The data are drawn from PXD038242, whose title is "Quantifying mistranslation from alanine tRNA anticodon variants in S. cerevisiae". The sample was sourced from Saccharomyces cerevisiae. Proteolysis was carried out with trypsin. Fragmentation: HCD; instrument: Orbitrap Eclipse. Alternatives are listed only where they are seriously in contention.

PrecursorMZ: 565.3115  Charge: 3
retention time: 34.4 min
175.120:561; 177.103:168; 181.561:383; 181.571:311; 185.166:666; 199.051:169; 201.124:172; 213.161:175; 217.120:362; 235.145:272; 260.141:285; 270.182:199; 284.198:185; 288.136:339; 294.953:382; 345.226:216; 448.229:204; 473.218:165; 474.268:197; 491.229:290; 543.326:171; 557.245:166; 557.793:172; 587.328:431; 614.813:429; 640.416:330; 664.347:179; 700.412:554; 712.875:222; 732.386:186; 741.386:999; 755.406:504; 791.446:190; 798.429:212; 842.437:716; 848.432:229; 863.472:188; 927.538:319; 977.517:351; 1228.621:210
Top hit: VLGPVGGHNSNFK[Acetyl]K[Acetyl]R - 0.55; alternatively something else - 0.45
Labelled peaks:
mz,ion
175.120,y1+
185.166,a2+
213.161,b2+
270.182,b3+
345.226,y2+
448.229,internal PVGGH
557.793,y8++
614.813,y10++
664.347,y11++
712.875,y12++
732.386,y13-H2O++
741.386,y13++
863.472,y6+
977.517,y7+
1228.621,y10+